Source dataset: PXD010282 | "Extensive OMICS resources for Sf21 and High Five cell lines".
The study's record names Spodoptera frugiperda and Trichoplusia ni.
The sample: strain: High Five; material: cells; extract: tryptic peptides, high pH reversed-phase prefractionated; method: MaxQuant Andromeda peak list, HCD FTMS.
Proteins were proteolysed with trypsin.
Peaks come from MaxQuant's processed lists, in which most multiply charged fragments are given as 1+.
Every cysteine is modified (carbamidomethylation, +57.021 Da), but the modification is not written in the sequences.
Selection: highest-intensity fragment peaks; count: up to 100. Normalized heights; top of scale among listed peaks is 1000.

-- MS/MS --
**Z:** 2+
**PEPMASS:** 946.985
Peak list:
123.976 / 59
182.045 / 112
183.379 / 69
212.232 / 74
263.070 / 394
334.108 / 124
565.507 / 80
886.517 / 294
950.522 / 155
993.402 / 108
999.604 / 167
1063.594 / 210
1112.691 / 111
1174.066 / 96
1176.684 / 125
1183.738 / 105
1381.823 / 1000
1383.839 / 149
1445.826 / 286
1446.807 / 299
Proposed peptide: DM[Oxidation]ANPTALLLSAIMM[Oxidation]LR
Estimated confidence: 45%
Next best: DM[Oxidation]ANPTALLLSAIM[Oxidation]MLR - 45%
Neutral mass: 1891.955 Da
Assignments (top candidate): 950.52: y8; 1063.59: y9; 1176.68: y10; 1445.83: y13; 263.07: b2; 334.11: b3; 886.52: y8-CH4SO; 999.60: y9-CH4SO; 1112.69: y10-CH4SO; 1381.82: y13-CH4SO